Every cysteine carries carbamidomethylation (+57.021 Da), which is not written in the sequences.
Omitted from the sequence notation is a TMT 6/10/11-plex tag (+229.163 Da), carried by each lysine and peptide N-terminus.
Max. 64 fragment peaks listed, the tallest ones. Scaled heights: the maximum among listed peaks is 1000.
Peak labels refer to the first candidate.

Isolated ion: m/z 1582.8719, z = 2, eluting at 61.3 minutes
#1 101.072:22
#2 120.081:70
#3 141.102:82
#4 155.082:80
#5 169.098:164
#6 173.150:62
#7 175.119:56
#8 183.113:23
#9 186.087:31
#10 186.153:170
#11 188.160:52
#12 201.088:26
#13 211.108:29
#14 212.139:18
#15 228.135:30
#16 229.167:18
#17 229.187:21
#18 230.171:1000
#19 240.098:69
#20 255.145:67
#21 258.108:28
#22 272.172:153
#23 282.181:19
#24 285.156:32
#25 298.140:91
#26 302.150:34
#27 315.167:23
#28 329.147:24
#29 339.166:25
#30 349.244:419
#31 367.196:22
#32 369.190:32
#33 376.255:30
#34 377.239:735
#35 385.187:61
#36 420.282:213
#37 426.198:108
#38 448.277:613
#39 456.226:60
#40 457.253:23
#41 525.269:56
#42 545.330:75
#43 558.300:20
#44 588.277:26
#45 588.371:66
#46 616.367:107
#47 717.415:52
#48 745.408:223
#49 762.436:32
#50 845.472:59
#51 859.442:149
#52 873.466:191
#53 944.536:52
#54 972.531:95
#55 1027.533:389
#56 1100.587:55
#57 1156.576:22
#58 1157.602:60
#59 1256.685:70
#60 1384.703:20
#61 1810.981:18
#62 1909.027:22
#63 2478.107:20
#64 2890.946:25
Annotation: [(101.072, "Imm-Q"), (120.081, "Imm-F"), (141.102, "AP-CO internal"), (155.082, "PG internal"), (169.098, "AP internal"), (175.119, "y_1"), (186.087, "QG internal"), (201.088, "AE internal"), (228.135, "QV internal"), (230.171, "cleaved tag"), (240.098, "EQ-H2O internal"), (255.145, "y_2-NH3"), (258.108, "EQ internal"), (272.172, "y_2"), (285.156, "VQG internal"), (298.140, "PAE internal"), (302.150, "PGF internal"), (329.147, "AEQ internal"), (349.244, "a_1"), (369.190, "y_3-NH3"), (377.239, "b_1"), (420.282, "a_2"), (426.198, "PAEQ internal"), (448.277, "b_2"), (457.253, "y_4"), (525.269, "PAEQV internal"), (545.330, "b_3"), (558.300, "y_5"), (588.277, "PGFTAN internal"), (588.371, "a_4"), (616.367, "b_4"), (717.415, "a_5"), (745.408, "b_5"), (845.472, "a_6"), (859.442, "y_8"), (873.466, "b_6"), (944.536, "a_7"), (972.531, "b_7"), (1027.533, "y_10"), (1100.587, "b_8"), (1156.576, "y_11"), (1256.685, "b_10")]
Interpretation: FAPAEQVQGVVVTLLNLEPAPGFTANPR - secure
Theoretical neutral mass: 3163.7233 Da
Precursor mass error: +1.9 ppm
Bond coverage: 16 of 27
From protein: Cartilage intermediate layer protein 2 (Cilp2, D3Z7H8)
Position in protein: 755-782
Species: Mus musculus
Stretches of unproven order: G9-V10, V11-L17, P19-A20, P21-F23, A25-N26

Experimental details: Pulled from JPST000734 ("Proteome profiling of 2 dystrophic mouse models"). Source organism: Mus musculus. Proteome profiling of tibialis anterior muscle from wild-type C57BL/6 mice and two dystrophin-deficient Duchenne muscular dystrophy models (mdx and mdx52) at three ages, with three mice per group. Each age was analysed as one TMT10 set containing all three genotypes, then fractionated by peptide isoelectric focusing. Conditions of this sample: strain: C57BL/6 background; material: tibialis anterior muscle; health: mixed: healthy and Duchenne muscular dystrophy models; multiplexed genotypes: wild type, mdx, mdx52 (3 mice each); fraction: IEF fraction 49. The digest was prepared with trypsin. Measured on Q Exactive (HCD).